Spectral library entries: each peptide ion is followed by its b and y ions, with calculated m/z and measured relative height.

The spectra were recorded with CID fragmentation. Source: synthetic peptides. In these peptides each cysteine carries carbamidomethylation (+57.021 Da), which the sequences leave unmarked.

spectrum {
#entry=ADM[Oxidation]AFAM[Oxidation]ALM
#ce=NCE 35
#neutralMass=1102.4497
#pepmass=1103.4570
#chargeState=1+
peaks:
	481.215=2.0 "y4"
	552.212=6.0 "b5"
	623.249=6.0 "b6"
	699.320=3.0 "y6"
	770.285=14.0 "b7"
	841.322=34.0 "b8"
	917.393=2.0 "y8"
	954.406=100.0 "b9"
}

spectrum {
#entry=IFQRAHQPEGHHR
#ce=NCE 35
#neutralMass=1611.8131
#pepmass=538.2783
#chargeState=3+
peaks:
	175.119=2.1 "y1"
	261.160=5.3 "b2"
	312.178=6.3 "y2"
	318.154=2.1 "y5^2+"
	366.680=35.8 "y6^2+"
	377.211=7.4 "b6^2+"
	430.710=5.3 "y7^2+"
	441.241=100.0 "b7^2+"
	449.237=4.2 "y3"
	489.767=8.4 "b8^2+"
	499.239=32.6 "y8^2+"
	506.258=23.2 "y4"
	534.758=5.3 "y9^2+"
	545.319=2.1 "b4"
	554.288=10.5 "b9^2+"
	582.799=3.2 "b10^2+"
	612.808=4.2 "y10^2+"
	616.357=7.4 "b5"
	635.301=8.4 "y5"
	651.329=11.6 "b11^2+"
	676.838=34.7 "y11^2+"
	719.858=17.9 "b12^2+"
	732.354=97.9 "y6"
	750.372=23.2 "y12^2+"
	753.415=28.4 "b6"
	860.412=3.2 "y7"
	881.474=22.1 "b7"
}

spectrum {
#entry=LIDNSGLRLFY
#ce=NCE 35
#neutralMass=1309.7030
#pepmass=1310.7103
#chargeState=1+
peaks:
	598.335=1.0 "y4"
	711.419=1.0 "y5"
	768.440=2.0 "y6"
	855.472=4.0 "y7"
	869.484=10.0 "b8"
	969.515=100.0 "y8"
	982.568=3.0 "b9"
	1084.542=5.0 "y9"
	1129.636=8.0 "b10"
}

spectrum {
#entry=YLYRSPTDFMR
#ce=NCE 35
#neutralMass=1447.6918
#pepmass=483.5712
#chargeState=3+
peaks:
	277.155=15.0 "b2"
	306.159=1.0 "y2"
	383.681=2.0 "y6^2+"
	390.706=1.0 "b6^2+"
	427.197=1.0 "y7^2+"
	441.229=4.0 "b7^2+"
	453.228=5.0 "y3"
	498.743=2.0 "b8^2+"
	505.248=5.0 "y8^2+"
	568.255=5.0 "y4"
	586.779=100.0 "y9^2+"
	643.322=10.0 "y10^2+"
	669.302=1.0 "y5"
}

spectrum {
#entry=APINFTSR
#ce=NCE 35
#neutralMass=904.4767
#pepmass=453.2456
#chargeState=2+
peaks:
	169.097=8.0 "b2"
	175.119=7.0 "y1"
	262.151=4.0 "y2"
	282.181=5.0 "b3"
	363.199=13.0 "y3"
	369.201=7.0 "y6^2+"
	396.224=9.0 "b4"
	417.727=100.0 "y7^2+"
	510.267=19.0 "y4"
	543.293=3.0 "b5"
	624.310=46.0 "y5"
	644.340=1.0 "b6"
	731.372=9.0 "b7"
	737.394=27.0 "y6"
	834.447=2.0 "y7"
}

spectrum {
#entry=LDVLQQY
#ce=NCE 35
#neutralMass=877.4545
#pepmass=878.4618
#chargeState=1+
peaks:
	310.140=2.0 "y2"
	328.187=4.0 "b3"
	438.198=12.0 "y3"
	441.271=5.0 "b4"
	551.282=11.0 "y4"
	569.329=28.0 "b5"
	650.351=4.0 "y5"
	697.388=100.0 "b6"
}

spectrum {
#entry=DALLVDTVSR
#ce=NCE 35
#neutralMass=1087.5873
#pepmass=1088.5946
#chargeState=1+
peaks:
	413.239=3.0 "b4"
	462.267=34.0 "y4"
	512.308=2.0 "b5"
	577.294=3.0 "y5"
	676.362=3.0 "y6"
	728.383=5.0 "b7"
	789.446=2.0 "y7"
	902.531=4.0 "y8"
	973.568=100.0 "y9"
}

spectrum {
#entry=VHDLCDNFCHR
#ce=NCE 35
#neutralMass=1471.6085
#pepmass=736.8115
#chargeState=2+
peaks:
	237.135=23.0 "b2"
	312.178=6.0 "y2"
	313.142=1.0 "b5^2+"
	352.162=37.0 "b3"
	367.164=3.0 "y5^2+"
	427.677=2.0 "b7^2+"
	465.246=11.0 "b4"
	472.209=19.0 "y3"
	504.692=4.0 "y7^2+"
	561.234=9.0 "y8^2+"
	619.277=56.0 "y4"
	625.276=13.0 "b5"
	649.756=5.0 "b10^2+"
	687.277=86.0 "y10^2+"
	733.320=2.0 "y5"
	848.347=20.0 "y6"
	854.346=4.0 "b7"
	1001.415=17.0 "b8"
	1008.377=59.0 "y7"
	1121.462=49.0 "y8"
	1161.445=8.0 "b9"
	1236.488=100.0 "y9"
	1298.504=15.0 "b10"
}

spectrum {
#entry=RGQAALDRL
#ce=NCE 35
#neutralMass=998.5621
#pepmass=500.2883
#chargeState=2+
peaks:
	288.203=76.0 "y2"
	413.226=8.0 "b4"
	434.741=32.0 "b8^2+"
	484.263=20.0 "b5"
	597.347=20.0 "b6"
	658.388=4.0 "y6"
	712.374=100.0 "b7"
	786.447=12.0 "y7"
	843.468=12.0 "y8"
}

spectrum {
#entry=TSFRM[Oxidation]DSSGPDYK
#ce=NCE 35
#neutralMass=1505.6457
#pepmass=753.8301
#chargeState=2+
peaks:
	310.176=46.4 "y2"
	492.257=3.6 "b4"
	522.256=7.1 "y4"
	579.277=10.7 "y5"
	599.246=3.6 "b11^2+"
	659.790=7.1 "y11^2+"
	666.309=7.1 "y6"
	680.777=3.6 "b12^2+"
	841.351=3.6 "b7"
	928.383=7.1 "b8"
	985.404=7.1 "b9"
	1197.484=100.0 "b11"
	1360.547=7.1 "b12"
}

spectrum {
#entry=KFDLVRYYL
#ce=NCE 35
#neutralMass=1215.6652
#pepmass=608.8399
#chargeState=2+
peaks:
	252.644=1.0 "b4^2+"
	276.171=8.0 "b2"
	295.165=4.0 "y2"
	302.179=2.0 "b5^2+"
	357.203=3.0 "y5^2+"
	380.229=3.0 "b6^2+"
	391.198=24.0 "b3"
	458.229=8.0 "y3"
	461.761=10.0 "b7^2+"
	471.258=4.0 "y7^2+"
	504.282=9.0 "b4"
	543.293=75.0 "b8^2+"
	544.792=17.0 "y8^2+"
	603.350=3.0 "b5"
	614.330=11.0 "y4"
	713.398=36.0 "y5"
	759.451=10.0 "b6"
	826.482=63.0 "y6"
	922.515=8.0 "b7"
	941.509=81.0 "y7"
	1085.578=4.0 "b8"
	1088.578=100.0 "y8"
}

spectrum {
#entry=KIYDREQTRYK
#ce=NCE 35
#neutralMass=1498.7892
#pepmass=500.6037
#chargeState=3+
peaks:
	403.214=1.0 "b6^2+"
	490.767=6.0 "y7^2+"
	520.277=2.0 "b4"
	548.281=5.0 "y8^2+"
	567.325=2.0 "y4"
	629.812=100.0 "y9^2+"
	686.354=77.0 "y10^2+"
}

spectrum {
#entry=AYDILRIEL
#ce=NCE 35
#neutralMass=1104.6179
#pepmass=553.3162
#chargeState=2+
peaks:
	235.108=7.3 "b2"
	261.145=5.2 "y2"
	322.211=2.1 "y5^2+"
	350.135=11.5 "b3"
	366.706=6.2 "b6^2+"
	374.229=5.2 "y3"
	378.753=1.0 "y6^2+"
	423.248=11.5 "b7^2+"
	436.266=5.2 "y7^2+"
	463.219=20.8 "b4"
	487.769=70.8 "b8^2+"
	517.798=19.8 "y8^2+"
	530.330=100.0 "y4"
	576.303=10.4 "b5"
	643.414=30.2 "y5"
	732.404=17.7 "b6"
	756.498=8.3 "y6"
	845.488=21.9 "b7"
	871.525=29.2 "y7"
	974.531=29.2 "b8"
}